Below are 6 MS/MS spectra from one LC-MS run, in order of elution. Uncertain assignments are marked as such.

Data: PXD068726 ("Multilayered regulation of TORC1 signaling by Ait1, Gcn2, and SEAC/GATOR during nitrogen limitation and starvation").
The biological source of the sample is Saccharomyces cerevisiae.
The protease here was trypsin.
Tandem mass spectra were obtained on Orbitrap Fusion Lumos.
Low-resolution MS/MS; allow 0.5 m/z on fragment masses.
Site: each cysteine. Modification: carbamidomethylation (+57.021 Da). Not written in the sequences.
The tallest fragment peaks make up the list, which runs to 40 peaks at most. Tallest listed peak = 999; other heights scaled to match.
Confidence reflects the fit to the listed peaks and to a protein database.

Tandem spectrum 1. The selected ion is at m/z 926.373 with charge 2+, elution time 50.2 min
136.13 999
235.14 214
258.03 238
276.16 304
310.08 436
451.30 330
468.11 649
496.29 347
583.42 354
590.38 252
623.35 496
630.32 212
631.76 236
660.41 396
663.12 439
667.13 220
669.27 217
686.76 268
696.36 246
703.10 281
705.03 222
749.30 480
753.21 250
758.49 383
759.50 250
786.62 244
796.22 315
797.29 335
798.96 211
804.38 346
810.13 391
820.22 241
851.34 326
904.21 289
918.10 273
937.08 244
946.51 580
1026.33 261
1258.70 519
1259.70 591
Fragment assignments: y11 (1259.70) | y9-H3PO4 (946.51) | y12-H3PO4 (1258.70) | b4 (496.29) | y14(2+) or b15-H3PO4(2+) (804.38) | y2 (276.16) | y9-H2O (1026.33) | y5 (590.38) | y7 (820.22) | b11(2+) (631.76)
Best hit: MLNHPSQGS[Phospho]DDAQDEK
How sure: 0.90
Alternatives: MLNHPS[Phospho]QGSDDAQDEK (0.10)
PTMs: phosphorylation on S9
Elemental formula: C70H111N22O33PS
Bond coverage: 5 of 15
Protein: Peptide transporter PTR2 (PTR2, P32901)
Order not fixed by the main ion series: M1-H4, S6-S9, A12-D14, E15-K16

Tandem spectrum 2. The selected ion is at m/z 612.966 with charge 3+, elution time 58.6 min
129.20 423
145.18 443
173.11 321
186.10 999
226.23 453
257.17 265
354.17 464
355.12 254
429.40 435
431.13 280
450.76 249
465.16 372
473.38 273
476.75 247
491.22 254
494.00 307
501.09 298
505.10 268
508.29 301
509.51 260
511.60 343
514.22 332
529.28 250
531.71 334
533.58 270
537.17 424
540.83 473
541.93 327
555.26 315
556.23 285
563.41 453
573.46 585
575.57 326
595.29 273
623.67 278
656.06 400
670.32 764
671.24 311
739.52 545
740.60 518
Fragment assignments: y5 (573.46) | y7-H3PO4 (739.52) | a2 (145.18) | b4 (429.40) | y1-H2O (129.20) | b8(2+) (465.16) | b2 (173.11) | b9(2+) (501.09)
Best hit: TAQQPQQFAPS[Phospho]PSNKK
How sure: 0.80
Alternatives: TAQQPQQFAPSPS[Phospho]NKK (0.05)
Protein: MAP kinase kinase PBS2 (PBS2, P08018)

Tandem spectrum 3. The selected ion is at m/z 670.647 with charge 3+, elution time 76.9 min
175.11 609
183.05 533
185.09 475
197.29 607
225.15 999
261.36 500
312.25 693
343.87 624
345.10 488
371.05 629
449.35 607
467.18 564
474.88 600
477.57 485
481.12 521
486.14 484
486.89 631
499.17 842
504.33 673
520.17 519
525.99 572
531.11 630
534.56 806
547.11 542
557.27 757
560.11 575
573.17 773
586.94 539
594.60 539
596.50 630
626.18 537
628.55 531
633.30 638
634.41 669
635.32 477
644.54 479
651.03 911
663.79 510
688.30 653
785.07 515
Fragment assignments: b2 (225.15) | b3 (312.25) | y4 (504.33) | y6 (688.30) | y11(2+) (644.54)
Best hit: SHSPISNFGDLS[Phospho]PSSNRK
How sure: 0.40

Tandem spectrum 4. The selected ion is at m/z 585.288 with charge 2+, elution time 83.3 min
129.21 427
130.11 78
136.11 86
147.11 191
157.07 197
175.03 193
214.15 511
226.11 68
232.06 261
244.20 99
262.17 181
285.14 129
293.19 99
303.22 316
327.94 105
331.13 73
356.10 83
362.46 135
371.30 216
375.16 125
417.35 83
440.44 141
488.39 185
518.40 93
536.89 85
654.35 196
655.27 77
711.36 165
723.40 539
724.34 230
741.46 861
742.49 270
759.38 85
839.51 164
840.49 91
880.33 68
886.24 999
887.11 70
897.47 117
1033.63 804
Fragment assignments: y7-H3PO4 (741.46) | b3-H2O (214.15) | a4 (303.22) | y7-H3PO4 13C (742.49) | b3 (232.06) | y7-H3PO4(2+) (371.30) | b2-H2O or y1-H2O (157.07) | y6-H3PO4 (654.35) | b2 or y1 (175.03) | a2 (147.11) | y4 (488.39) | y2 (262.17) | y7 (839.51) | y3 (375.16) | b10-H3PO4 or y9-H3PO4 (897.47) | y6-H3PO4(2+) (327.94) | y5(2+) (293.19) | y6-H3PO4 13C (655.27) | b4 (331.13) | a9 (880.33)
Best hit: SSGVSS[Phospho]PLLSR
How sure: 0.95
PTMs: phosphorylation on S6
Elemental formula: C45H81N14O20P
Bond coverage: 6 of 10
Protein: DNA damage-responsive transcriptional repressor RPH1 (RPH1, P39956)
Order not fixed by the main ion series: S1-G3, S5-S6, S10-R11

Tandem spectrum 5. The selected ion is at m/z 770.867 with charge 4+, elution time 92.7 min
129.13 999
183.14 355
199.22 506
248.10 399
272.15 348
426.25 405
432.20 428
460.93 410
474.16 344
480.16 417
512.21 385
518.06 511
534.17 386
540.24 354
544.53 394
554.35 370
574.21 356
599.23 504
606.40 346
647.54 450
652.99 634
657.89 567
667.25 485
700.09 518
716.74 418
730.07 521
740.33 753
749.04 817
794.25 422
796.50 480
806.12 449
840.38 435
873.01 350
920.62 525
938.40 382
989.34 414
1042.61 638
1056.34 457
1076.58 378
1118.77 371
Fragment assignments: y1-H2O (129.13) | b14(2+) (749.04) | y8 (920.62) | b10 (1056.34) | y9-H3PO4 (989.34) | y2 (248.10)
Best hit: HSQEQNSSSAKPSQIPTVSS[Phospho]PLGFEETK
How sure: 0.55
Alternatives: HSQEQNSSSAKPSQIPTVS[Phospho]SPLGFEETK (0.10); HS[Phospho]QEQNSSSAKPSQIPTVSSPLGFEETK (0.05); HSQEQNSSSAKPS[Phospho]QIPTVSSPLGFEETK (0.05)

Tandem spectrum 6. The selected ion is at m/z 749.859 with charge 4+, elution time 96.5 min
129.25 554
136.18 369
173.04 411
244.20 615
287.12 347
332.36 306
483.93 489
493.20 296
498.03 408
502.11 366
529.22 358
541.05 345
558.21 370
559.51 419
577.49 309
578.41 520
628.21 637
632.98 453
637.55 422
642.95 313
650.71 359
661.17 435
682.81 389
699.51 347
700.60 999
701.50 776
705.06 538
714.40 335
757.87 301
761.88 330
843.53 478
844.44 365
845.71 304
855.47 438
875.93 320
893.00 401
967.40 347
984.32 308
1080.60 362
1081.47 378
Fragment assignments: y2 (244.20) | y14(2+) (843.53) | y15(2+) (893.00) | imm. Y (136.18) | y9 (1080.60) | y6 (714.40) | y13(2+) or b20(3+) (761.88) | b23(3+) (875.93)
Best hit: SKNDS[Phospho]PSDTSIVYETVIHDNDLNKPK
How sure: 0.40
Alternatives: S[Phospho]KNDSPSDTSIVYETVIHDNDLNKPK (0.40); SKNDSPS[Phospho]DTSIVYETVIHDNDLNKPK (0.05)
Protein: Chromatin structure-remodeling complex subunit RSC7 (NPL6, P32832)